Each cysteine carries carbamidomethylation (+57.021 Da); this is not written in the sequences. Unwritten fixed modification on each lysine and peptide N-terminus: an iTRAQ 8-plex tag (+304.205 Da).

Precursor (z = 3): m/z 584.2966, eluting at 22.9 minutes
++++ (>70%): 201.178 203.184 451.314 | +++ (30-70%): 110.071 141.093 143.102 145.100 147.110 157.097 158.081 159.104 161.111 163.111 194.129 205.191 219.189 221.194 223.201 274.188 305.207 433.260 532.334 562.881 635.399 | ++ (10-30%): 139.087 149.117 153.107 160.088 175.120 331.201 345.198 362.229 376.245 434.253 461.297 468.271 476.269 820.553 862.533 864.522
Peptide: GNTQATNHSFDVR 0.90
Mods: only the fixed ones | Molecular formula: C66[13C]7H115N24[15N]O25 | Theoretical neutral mass: 1749.8701 Da | Mass error: -1.2 ppm | Bonds covered: 4 of 12 | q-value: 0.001 | Measured neutral mass: 1749.868 Da
Identified fragments:
m/z 175.12: y1 +R
m/z 274.19: y2 +V
m/z 362.23: b1 +G
m/z 476.27: b2 +N
m/z 110.07: H immonium

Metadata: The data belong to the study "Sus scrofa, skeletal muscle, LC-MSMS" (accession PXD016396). The sample derives from Sus scrofa domesticus. The sample: run type: fraction series; strain: Duroc x Landrace x Large White crossbred; material: longissimus dorsi skeletal muscle; multiplexed diets: control (1.31% lysine), lysine deficiency (0.83% lysine), lysine rescue, pooled reference; fraction: 12. enzyme=trypsin. The mass spectrometer used was Orbitrap Fusion, with HCD as the fragmentation method.